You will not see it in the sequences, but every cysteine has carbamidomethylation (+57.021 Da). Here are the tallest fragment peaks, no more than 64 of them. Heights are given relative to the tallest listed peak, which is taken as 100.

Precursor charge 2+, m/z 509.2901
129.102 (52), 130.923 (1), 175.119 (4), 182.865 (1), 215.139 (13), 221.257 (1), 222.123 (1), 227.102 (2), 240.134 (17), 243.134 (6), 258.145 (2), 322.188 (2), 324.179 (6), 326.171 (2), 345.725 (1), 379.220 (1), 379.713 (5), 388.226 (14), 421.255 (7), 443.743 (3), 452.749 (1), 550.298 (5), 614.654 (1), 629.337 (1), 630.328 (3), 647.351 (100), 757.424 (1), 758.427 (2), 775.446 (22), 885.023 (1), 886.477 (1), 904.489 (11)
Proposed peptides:
1. IEKPEVFR [99%]
Mods: none
Calculated monoisotopic mass: 1016.5655 Da
Bond coverage: 7 of 7
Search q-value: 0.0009
Protein: Nascent polypeptide-associated complex subunit alpha (EGD2, P38879)
Protein's organism: Saccharomyces cerevisiae
Peptide ends: one end was not made by the enzyme
Identified fragments: {"175.119": "y(1)", "215.139": "a(2)", "227.102": "int. PE", "240.134": "int. EK-18", "243.134": "b(2)", "258.145": "int. EK", "322.188": "y(2)", "324.179": "y(5)(2+)", "326.171": "int. PEV", "379.220": "y(6)-18(2+)", "379.713": "y(6)-17(2+)", "388.226": "y(6)(2+)", "421.255": "y(3)", "443.743": "y(7)-18(2+)", "452.749": "y(7)(2+)", "550.298": "y(4)", "629.337": "y(5)-18", "630.328": "y(5)-17", "647.351": "y(5)", "758.427": "y(6)-17", "775.446": "y(6)", "886.477": "y(7)-18", "904.489": "y(7)"}

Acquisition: Source species: Saccharomyces cerevisiae. Recorded for this sample: material: affinity-purified protein complexes from cell lysate; medium: YPD rich medium; time: grown to OD600 1.0; extract: anti-FLAG or IgG bead affinity purification, on-bead trypsin digest. enzyme=trypsin. For these measurements the instrument was Q Exactive HF and fragmentation was done by HCD.